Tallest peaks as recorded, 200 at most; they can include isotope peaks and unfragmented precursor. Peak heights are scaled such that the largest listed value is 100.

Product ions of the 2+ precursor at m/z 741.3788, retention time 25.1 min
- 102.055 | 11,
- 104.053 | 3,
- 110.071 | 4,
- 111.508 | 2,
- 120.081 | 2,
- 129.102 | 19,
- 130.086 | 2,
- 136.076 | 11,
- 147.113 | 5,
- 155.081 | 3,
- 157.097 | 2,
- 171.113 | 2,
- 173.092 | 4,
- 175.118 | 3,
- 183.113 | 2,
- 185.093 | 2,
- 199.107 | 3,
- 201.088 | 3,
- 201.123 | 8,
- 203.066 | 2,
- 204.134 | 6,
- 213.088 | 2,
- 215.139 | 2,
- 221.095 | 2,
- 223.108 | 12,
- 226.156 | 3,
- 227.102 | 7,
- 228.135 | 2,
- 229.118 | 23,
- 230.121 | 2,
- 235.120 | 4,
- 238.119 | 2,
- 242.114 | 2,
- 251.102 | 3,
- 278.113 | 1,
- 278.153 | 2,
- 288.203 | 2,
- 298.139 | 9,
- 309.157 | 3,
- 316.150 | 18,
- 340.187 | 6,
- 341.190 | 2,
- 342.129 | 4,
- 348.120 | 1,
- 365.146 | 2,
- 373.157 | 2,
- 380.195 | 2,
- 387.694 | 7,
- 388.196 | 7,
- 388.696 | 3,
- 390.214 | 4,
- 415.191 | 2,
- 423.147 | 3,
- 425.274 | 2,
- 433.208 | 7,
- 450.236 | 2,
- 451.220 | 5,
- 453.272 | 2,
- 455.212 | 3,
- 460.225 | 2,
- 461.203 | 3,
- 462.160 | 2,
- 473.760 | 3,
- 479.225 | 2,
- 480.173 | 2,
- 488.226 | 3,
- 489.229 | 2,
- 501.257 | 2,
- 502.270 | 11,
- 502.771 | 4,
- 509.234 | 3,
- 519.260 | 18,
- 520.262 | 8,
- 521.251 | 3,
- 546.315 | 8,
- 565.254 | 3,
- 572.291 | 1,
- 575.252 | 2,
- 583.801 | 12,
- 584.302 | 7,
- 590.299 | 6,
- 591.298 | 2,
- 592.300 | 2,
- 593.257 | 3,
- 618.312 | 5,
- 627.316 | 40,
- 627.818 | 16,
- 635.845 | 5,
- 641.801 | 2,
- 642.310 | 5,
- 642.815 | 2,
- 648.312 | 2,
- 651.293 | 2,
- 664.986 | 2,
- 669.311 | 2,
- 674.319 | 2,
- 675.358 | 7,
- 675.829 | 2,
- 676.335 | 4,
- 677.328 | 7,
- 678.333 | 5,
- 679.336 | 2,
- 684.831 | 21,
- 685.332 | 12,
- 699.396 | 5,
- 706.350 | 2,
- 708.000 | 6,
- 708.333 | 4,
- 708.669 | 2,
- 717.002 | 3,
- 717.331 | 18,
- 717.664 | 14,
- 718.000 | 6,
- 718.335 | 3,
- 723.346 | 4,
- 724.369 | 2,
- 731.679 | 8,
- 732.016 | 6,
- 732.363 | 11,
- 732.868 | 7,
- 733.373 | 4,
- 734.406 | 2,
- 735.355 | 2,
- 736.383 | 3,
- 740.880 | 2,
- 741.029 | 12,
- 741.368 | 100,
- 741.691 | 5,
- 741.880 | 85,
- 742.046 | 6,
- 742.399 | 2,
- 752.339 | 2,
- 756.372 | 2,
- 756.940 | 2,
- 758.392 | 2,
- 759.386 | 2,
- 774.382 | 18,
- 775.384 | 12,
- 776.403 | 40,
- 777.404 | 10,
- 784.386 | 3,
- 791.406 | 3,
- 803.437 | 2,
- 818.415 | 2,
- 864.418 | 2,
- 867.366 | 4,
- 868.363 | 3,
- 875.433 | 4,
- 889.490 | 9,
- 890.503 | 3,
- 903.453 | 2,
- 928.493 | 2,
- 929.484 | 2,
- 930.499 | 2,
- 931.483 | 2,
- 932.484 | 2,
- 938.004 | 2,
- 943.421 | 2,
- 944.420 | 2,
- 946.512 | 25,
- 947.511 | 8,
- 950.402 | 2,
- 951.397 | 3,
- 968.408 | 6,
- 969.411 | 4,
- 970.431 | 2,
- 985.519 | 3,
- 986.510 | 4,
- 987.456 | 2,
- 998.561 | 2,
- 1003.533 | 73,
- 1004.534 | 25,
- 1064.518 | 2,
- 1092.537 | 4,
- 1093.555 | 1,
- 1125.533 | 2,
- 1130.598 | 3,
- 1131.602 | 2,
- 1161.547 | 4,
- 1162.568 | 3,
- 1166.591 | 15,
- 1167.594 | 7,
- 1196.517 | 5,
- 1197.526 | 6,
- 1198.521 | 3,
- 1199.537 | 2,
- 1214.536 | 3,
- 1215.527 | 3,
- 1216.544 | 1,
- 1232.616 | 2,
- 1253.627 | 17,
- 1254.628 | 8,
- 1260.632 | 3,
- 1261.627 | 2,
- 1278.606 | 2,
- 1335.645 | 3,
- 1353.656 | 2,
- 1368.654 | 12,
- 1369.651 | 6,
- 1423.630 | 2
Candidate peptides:
#1 IDSYGGITERWGK | probable, 90%
Modified residues: none
Formula: C66H100N18O21
Monoisotopic mass: 1480.7310 Da
Error: +8.1 ppm
Explained intensity: 55%
Cleavages seen: 12 of 12
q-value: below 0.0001
Protein: Nitrilase/cyanide hydratase and apolipoprotein N-acyltransferase (Amuc_2118, B2UPP9)
Residues: 273-285
Protein's organism: Akkermansia muciniphila
Fragment matches: y(1) at 147.113; y(2) at 204.134; y(3) at 390.214; y(4) at 546.315; y(5) at 675.358; y(6) at 776.403; y(7) at 889.490; y(8) at 946.512; y(8)++ at 473.760; y(9) at 1003.533; y(9)++ at 502.270; y(10) at 1166.591; y(10)++ at 583.801; y(11) at 1253.627; y(11)++ at 627.316; y(12) at 1368.654; y(12)++ at 684.831; b(2) at 229.118; b(3) at 316.150; b(6) at 593.257; b(10) at 1092.537; b(11) at 1278.606; b(12) at 1335.645; y(1)-H2O at 129.102; y(1)-NH3 at 130.086; y(6)-H2O at 758.392; y(6)-NH3 at 759.386; y(6)-NH3++ at 380.195; y(8)-H2O at 928.493; y(8)-NH3 at 929.484; y(9)-H2O at 985.519; y(9)-NH3 at 986.510; y(11)-H2O++ at 618.312; y(12)-H2O++ at 675.829; b(3)-H2O at 298.139; b(4)-H2O at 461.203; b(6)-H2O at 575.252; a(2) at 201.123; p-H2O++ at 732.363; p++ at 741.368; internal GI at 171.113; internal DS at 203.066; internal IT at 215.139; internal SY-CO at 223.108; internal GGI at 228.135; internal SY at 251.102; internal YGG at 278.113; internal SYGG at 365.146; immonium E at 102.055; immonium Y at 136.076; b(2) isotope at 230.121; y(9)++ isotope at 502.771; y(10)++ isotope at 584.302; y(11)++ isotope at 627.818; y(12)++ isotope at 685.332; p-H2O++ isotope at 732.868; p-H2O++ 2nd isotope at 733.373; y(6) isotope at 777.404; y(8) isotope at 947.511; y(9) isotope at 1004.534; y(10) isotope at 1167.594; y(11) isotope at 1254.628; y(12) isotope at 1369.651
Apparently also in the isolation window: EAAPHYTDTIDPELIKPTPKPTPPNAEPSAPGSMK [z=5] - b(2) at 201.088; y(2) at 278.153; y(5) at 519.260; y(6) at 590.299; y(7) at 677.328; y(8) at 774.382; b(11) at 1214.536

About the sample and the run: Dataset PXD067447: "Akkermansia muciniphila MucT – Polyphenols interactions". Origin (species): Akkermansia muciniphila ATCC BAA-835. Conditions of this sample: strain: MucT (ATCC BAA-835); material: cells; medium: basal medium; treatment: vehicle control; time: 12 h. Proteins were cut into peptides with trypsin. The fragmentation method was HCD, and the measurements were made on Orbitrap Exploris 480.